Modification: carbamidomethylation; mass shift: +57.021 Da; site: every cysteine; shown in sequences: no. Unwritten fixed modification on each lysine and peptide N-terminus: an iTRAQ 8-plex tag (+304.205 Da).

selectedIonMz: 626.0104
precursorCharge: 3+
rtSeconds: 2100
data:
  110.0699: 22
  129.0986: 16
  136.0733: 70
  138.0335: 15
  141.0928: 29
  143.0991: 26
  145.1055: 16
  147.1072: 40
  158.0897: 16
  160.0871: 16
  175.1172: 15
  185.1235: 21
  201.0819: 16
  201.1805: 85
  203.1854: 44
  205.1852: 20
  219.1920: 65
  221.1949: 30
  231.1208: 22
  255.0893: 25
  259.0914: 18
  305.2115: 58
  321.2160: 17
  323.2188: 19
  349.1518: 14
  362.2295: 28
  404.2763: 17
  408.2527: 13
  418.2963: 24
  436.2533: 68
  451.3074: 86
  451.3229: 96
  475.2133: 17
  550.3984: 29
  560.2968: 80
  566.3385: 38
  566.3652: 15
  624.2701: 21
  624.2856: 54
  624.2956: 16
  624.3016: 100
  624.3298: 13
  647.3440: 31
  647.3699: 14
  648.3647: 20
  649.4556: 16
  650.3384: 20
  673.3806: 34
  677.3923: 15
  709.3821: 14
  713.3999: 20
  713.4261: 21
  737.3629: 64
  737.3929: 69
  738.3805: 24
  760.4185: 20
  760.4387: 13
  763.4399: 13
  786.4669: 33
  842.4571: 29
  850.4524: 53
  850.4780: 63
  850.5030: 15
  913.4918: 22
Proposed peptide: GM(+15.99)DLLLAEFDK 0.99
Modified residues: oxidation on M2 | Molecular formula: C70[13C]14H138N18[15N]2O25S | Theoretical neutral mass: 1875.0273 Da | Intensity explained: 29% | Neutral mass: 1875.009 Da
Marked peaks:
mz,ion
305.21,tag ion
362.23,b1
451.32,y1
560.30,b3-CH4SO
566.34,y2
624.30,b3
673.38,b4-CH4SO
709.38,a4
713.43,y3
737.39,b4
786.47,b5-CH4SO
842.46,y4
850.45,b5
913.49,y5

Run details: The sample derives from Arachis hypogaea. The sample: run type: fraction series; material: shell; extract: high-pH reversed-phase peptide fraction; itraq channels: mixed treatment conditions. The protease here was trypsin. Measurements were performed with TripleTOF 5600 as the instrument.